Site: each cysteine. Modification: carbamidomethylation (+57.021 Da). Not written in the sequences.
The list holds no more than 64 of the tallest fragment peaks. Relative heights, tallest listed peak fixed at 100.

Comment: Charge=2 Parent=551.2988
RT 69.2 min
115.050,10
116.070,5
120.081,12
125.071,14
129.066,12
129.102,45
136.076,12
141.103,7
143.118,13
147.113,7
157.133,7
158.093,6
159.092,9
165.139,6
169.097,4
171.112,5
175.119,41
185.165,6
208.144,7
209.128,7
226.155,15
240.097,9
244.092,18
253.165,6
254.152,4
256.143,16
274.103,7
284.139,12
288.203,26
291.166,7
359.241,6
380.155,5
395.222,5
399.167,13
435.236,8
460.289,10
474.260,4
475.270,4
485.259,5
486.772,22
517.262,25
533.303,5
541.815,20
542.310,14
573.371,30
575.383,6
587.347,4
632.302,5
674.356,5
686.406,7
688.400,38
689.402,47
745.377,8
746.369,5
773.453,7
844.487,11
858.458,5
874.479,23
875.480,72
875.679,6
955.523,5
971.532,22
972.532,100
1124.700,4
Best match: EQASVIADIR - 0.99
Modified residues: none
Formula: C46H80N14O17
Mass error: +0.4 ppm
Explained intensity: 27%
Source protein: Histone-like nucleoid-structuring protein HNS-like: transcriptional regulator (stpA, Q1LH27)
Organism: Cupriavidus metallidurans
Neutral mass: 1100.583 Da
Order taken from the database: A7-D8
Fragment ions:
- 175.119: y1
- 288.203: y2
- 474.260: y4
- 587.347: y5
- 686.406: y6
- 773.453: y7
- 844.487: y8
- 972.532: y9
- 486.772: y9++
- 158.093: y1-NH3
- 955.523: y9-NH3
- 240.097: b2-H2O

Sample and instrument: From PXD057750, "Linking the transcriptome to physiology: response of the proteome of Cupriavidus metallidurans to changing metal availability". The sample comes from Cupriavidus metallidurans CH34. Sample conditions: medium: Tris-buffered mineral salt medium with sodium gluconate. Proteins were cut into peptides with trypsin. Fragmentation was carried out by HCD, with Orbitrap Exploris 480 as the instrument.